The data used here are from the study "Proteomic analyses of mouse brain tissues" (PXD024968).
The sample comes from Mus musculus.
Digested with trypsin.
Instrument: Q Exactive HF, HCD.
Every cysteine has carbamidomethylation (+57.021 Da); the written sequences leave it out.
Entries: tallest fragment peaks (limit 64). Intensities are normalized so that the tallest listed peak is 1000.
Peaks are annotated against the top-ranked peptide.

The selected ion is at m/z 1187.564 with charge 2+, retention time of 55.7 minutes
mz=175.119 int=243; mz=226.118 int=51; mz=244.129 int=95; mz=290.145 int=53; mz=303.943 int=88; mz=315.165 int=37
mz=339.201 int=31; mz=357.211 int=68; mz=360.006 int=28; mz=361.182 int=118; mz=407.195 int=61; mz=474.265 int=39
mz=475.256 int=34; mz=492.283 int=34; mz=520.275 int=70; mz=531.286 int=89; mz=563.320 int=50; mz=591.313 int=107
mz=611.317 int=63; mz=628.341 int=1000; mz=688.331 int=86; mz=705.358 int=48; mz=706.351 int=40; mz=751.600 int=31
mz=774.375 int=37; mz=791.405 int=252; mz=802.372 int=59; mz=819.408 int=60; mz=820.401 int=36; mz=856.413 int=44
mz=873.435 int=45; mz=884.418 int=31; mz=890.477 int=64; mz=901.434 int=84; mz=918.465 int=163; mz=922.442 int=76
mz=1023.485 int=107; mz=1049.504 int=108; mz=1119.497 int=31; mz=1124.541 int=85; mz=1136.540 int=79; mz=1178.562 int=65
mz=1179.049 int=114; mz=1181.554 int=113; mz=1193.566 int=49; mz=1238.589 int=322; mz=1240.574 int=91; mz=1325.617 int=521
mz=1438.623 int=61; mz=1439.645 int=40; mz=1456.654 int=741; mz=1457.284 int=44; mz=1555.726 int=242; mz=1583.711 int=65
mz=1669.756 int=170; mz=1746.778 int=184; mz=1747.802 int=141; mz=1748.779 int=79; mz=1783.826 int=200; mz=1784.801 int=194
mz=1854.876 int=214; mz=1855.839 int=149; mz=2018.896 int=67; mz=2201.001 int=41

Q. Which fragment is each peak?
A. y1 +R = 175.119; y2 +D = 290.145; y3 +A = 361.182; y4 +I = 474.265; y5 +G = 531.286; y6 +P = 628.341; y7 +Y = 791.405; y8 +M = 922.442; y9 +T = 1023.485; y10 +T = 1124.541; y11 +G = 1181.554; y12 +G = 1238.589; y13 +S = 1325.617; y14 +M = 1456.654; y15 +V = 1555.726; y16 +N = 1669.756; y17 +N = 1783.826; b2 +KD = 244.129; b3 +L = 357.211; b4 +Y = 520.275; b5 +A = 591.313; b6 +N = 705.358; b7 +N = 819.408; b8 +V = 918.465; b9 +M = 1049.504; b10 +S = 1136.540; b11 +G = 1193.566; b15 = 1583.711; b16 +Y = 1746.778; y6-NH3 = 611.317; y7-NH3 = 774.375; y14-H2O = 1438.623; y14-NH3 = 1439.645; b2-H2O = 226.118; b3-H2O = 339.201; b6-NH3 = 688.331; b7-NH3 = 802.372; b8-NH3 = 901.434; b10-NH3 = 1119.497; a4 = 492.283; a5 = 563.320; a8 = 890.477; prec-H2O²⁺ = 1178.562; prec-NH3²⁺ = 1179.049

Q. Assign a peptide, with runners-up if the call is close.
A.
1. KDLYANNVMSGGTTMYPGIADR | very high

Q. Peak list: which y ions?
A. y1, y2, y3, y4, y5, y6, y7, y8, y9, y10, y11, y12, y13, y14, y15, y16 and y17.